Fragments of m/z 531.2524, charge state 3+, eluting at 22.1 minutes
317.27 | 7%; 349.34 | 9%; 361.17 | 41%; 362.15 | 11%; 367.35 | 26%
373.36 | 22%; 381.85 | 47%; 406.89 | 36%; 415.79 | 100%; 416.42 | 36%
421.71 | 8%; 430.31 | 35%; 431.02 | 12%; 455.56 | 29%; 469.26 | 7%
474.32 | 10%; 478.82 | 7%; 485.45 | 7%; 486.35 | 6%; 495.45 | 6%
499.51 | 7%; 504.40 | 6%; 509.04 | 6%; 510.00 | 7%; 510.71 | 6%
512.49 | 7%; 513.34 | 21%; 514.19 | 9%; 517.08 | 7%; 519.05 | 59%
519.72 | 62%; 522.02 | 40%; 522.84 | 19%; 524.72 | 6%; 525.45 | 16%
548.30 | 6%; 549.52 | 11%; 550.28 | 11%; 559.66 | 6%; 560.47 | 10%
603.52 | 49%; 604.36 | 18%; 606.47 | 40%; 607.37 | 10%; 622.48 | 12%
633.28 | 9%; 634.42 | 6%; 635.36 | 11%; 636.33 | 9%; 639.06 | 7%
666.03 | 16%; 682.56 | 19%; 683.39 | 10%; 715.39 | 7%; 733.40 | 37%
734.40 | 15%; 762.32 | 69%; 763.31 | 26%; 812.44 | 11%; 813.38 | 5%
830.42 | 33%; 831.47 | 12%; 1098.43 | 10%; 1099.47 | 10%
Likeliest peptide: KGWNM[+15.9949]EPPSSDISK 90%
Modifications: oxidation on M5 | Explained intensity: 42% | Cleavages seen: 5 of 13 | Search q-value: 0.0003 | Measured neutral mass: 1590.735 Da | Stretches of unproven order: K1-M5, S10-K14
Annotated peaks: 317.27 (b(5)++), 367.35 (y(7)++), 381.85 (b(6)++), 415.79 (y(8)++), 430.31 (b(7)++), 469.26 (b(4)-NH3), 478.82 (b(8)++), 513.34 (b(9)-H2O++), 522.02 (b(9)++), 525.45 (prec-H2O+++), 549.52 (y(5)), 633.28 (b(5)), 733.40 (y(7)), 734.40 (y(7) M+1), 762.32 (b(6)), 763.31 (b(6) M+1), 830.42 (y(8)), 831.47 (y(8) M+1)

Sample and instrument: The spectra come from Orbitrap Fusion ETD, and fragmentation was by CID. MS2 resolution: low (0.5 m/z tolerance). The sample consists of synthetic peptides.